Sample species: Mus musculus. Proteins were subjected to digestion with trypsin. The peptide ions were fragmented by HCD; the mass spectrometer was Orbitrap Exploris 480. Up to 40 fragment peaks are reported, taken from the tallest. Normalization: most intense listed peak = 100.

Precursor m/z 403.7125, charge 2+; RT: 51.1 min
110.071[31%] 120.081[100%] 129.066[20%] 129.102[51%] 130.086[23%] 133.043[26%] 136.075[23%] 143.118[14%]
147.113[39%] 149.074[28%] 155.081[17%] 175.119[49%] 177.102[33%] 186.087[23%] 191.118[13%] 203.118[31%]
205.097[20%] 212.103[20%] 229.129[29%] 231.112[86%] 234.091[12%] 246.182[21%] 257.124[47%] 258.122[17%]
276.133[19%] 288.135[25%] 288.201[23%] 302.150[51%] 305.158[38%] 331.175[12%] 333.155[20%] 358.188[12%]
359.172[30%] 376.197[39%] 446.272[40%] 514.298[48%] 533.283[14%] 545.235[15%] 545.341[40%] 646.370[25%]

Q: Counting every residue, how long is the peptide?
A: 7 residues long.

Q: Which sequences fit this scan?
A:
- C[Carbamidomethyl]TVSLAR (confidence 98%)

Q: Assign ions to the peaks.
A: a1 (133.043), y1 (175.119), y2-NH3 (229.129), a2 (234.091), a3 (333.155), y4 (446.272), y5 (545.341)